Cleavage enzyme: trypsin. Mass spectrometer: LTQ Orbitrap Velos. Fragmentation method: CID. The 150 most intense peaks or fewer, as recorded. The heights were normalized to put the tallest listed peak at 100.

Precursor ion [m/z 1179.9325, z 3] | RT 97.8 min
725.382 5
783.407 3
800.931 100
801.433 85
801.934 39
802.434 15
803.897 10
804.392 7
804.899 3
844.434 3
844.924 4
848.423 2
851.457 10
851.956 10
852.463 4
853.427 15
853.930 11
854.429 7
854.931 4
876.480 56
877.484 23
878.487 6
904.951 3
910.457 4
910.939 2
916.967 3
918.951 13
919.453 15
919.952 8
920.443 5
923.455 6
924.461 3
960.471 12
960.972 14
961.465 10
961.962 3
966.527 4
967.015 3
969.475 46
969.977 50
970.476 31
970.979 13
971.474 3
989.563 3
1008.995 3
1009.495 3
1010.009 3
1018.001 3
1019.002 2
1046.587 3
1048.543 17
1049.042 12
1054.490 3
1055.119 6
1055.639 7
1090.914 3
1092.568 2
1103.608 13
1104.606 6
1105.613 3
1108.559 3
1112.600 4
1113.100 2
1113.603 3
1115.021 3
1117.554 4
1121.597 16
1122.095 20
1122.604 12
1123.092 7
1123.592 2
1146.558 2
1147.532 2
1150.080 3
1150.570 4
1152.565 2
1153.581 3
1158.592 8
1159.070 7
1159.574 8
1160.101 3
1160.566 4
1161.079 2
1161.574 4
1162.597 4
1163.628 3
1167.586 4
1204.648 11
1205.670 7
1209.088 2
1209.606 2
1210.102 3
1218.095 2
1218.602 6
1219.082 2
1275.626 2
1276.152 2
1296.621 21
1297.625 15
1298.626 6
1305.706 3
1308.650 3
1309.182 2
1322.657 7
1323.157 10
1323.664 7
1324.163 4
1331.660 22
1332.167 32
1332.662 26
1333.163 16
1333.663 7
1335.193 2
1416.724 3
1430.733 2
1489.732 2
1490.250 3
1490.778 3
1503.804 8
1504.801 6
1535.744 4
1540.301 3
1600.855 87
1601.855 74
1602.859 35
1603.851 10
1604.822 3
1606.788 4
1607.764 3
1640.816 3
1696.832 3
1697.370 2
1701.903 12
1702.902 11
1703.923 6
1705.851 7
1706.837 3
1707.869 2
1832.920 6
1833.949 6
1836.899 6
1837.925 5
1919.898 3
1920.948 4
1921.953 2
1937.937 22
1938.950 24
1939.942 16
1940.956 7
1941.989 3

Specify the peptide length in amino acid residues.
Peptide length = 35 residues.

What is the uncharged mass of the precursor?
Multiplying (m/z − 1.00728) by 3 gives a neutral mass of 3536.776 Da.

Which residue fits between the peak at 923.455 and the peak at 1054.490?
The difference is 131.035, which corresponds to methionine (M), residue mass 131.040.

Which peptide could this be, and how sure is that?
NLHLSDSGVMLEPAAAVMTPPTTTGGIPAFTEALK [99%]

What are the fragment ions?
y16++: 800.931
y16++ 13C: 801.433
y16++ 13C2: 801.934
y16++ 13C3: 802.434
b16++: 803.897
b16++ 13C: 804.392
b16++ 13C2: 804.899
b17-H2O++: 844.434
b17-NH3++: 844.924
y17++: 851.457
y17++ 13C: 851.956
y17++ 13C2: 852.463
b17++: 853.427
b17++ 13C: 853.930
b17++ 13C2: 854.429
b17++ 13C3: 854.931
y8: 876.480
y8 13C: 877.484
y8 13C2: 878.487
y18++: 916.967
b18++: 918.951
b18++ 13C: 919.453
b18++ 13C2: 919.952
b9: 923.455
b9 13C: 924.461
b19-H2O++: 960.471
b19-H2O++ 13C: 960.972
b19++: 969.475
b19++ 13C: 969.977
b19++ 13C2: 970.476
b19++ 13C3: 970.979
y9: 989.563
b20-H2O++: 1008.995
b20-H2O++ 13C: 1009.495
b20++: 1018.001
y10: 1046.587
b10: 1054.490
y11: 1103.608
y11 13C: 1104.606
y11 13C2: 1105.613
y23++: 1121.597
y23++ 13C: 1122.095
y23++ 13C2: 1122.604
b23-NH3++: 1159.070
b23-NH3++ 13C: 1159.574
b11: 1167.586
y12: 1204.648
b24-H2O++: 1209.088
b24++: 1218.095
b24++ 13C: 1218.602
b12: 1296.621
b12 13C: 1297.625
b12 13C2: 1298.626
y13: 1305.706
b27-H2O++: 1322.657
b27-H2O++ 13C: 1323.157
b27-H2O++ 13C2: 1323.664
b27-H2O++ 13C3: 1324.163
b27++: 1331.660
b27++ 13C: 1332.167
b27++ 13C2: 1332.662
b27++ 13C3: 1333.163
y15: 1503.804
y15 13C: 1504.801
b15: 1535.744
y16: 1600.855
y16 13C: 1601.855
y16 13C2: 1602.859
y16 13C3: 1603.851
b16: 1606.788
y17: 1701.903
y17 13C: 1702.902
b17: 1705.851
b18: 1836.899
b19: 1937.937
b19 13C: 1938.950
b19 13C2: 1939.942
b19 13C3: 1940.956

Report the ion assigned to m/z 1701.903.
That peak, m/z 1701.903, is y17: the last 17 residues (TPPTTTGGIPAFTEALK), charge 1+.

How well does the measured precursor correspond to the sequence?
Computed m/z 1179.9371, giving -3.9 ppm error.

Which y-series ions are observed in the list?
y8, y9, y10, y11, y12, y13, y15, y16, y17, y18 and y23.